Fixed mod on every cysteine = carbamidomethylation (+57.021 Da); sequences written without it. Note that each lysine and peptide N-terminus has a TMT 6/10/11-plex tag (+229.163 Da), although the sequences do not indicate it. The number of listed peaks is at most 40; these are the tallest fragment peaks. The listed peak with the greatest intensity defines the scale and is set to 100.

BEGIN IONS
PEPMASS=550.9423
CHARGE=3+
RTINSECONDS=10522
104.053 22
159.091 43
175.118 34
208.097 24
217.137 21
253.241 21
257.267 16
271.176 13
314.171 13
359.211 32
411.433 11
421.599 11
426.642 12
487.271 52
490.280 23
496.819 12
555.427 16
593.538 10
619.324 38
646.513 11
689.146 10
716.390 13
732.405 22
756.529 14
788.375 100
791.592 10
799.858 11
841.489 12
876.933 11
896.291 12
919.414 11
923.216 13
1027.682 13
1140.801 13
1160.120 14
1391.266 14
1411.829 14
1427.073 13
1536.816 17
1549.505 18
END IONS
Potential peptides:
- EQWDMLEAMIR, 99%
Precursor error: -3.5 ppm
Intensity explained: 51%
Bonds covered: 7 of 10
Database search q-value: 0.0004
Order not shown by the fragments: W3-D4, A8-I10
Marked peaks: y1+ +R = 175.118, y4+ +AMI = 490.280, y5+ +E = 619.324, y6+ +L = 732.405, b1+ +E = 359.211, b2+ +Q = 487.271, b4+ +WD = 788.375, b5+ +M = 919.414, y2-NH3+ = 271.176, internal LEA = 314.171, immonium M = 104.053, immonium W = 159.091

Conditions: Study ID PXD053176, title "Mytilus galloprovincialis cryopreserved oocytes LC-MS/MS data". Derived from Mytilus galloprovincialis. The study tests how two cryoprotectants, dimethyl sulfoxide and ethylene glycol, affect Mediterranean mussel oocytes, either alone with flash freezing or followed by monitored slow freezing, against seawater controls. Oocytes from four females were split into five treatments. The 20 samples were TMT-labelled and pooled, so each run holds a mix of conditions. The sample: material: oocytes; multiplexed conditions: seawater control, DMSO 1.5 M, ethylene glycol 1.5 M, each cryoprotectant with flash freezing or monitored slow freezing; fraction: 5. The protease used was trypsin. The measurements were made on LTQ Orbitrap Elite.